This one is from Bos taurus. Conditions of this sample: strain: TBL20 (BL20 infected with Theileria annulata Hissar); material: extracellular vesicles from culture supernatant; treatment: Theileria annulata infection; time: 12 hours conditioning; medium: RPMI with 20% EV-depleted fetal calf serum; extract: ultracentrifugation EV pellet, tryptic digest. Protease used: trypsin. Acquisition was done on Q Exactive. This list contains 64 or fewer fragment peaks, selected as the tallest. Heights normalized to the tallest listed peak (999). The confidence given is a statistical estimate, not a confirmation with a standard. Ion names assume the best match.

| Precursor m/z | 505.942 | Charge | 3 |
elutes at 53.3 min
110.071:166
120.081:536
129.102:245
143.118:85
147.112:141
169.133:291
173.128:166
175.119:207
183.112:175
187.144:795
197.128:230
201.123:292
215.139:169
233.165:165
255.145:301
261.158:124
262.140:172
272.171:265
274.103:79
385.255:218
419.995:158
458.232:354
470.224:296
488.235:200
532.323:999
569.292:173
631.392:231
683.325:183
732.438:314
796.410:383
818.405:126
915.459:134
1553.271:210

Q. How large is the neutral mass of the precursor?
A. Neutral mass: 1514.804 Da; formula: (m/z − 1.00728) × 3.

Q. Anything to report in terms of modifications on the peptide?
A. No, none.

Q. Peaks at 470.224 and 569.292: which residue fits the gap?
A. Here the gap is 99.068, a match for valine (V) with its residue mass of 99.068.

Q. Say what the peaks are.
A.
175.119	y1 +R
272.171	y2 +P
385.255	y3 +L
532.323	y4 +F
631.392	y5 +V
732.438	y6 +T
197.128	b2 +PV
470.224	b5 +TDG
569.292	b6 +V
255.145	y2-NH3
169.133	a2
173.128	internal VT-CO
183.112	internal VT-H2O
201.123	internal VT
233.165	internal FL-CO
261.158	internal FL
274.103	internal TDG
120.081	imm. F

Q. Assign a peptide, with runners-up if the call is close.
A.
1. PVTDGVSQTVFLPR [99%]

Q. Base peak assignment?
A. At m/z 532.323 the ion is y4, which denotes the last 4 residues (FLPR), charge 1+.

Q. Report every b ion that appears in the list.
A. b2, b5 and b6.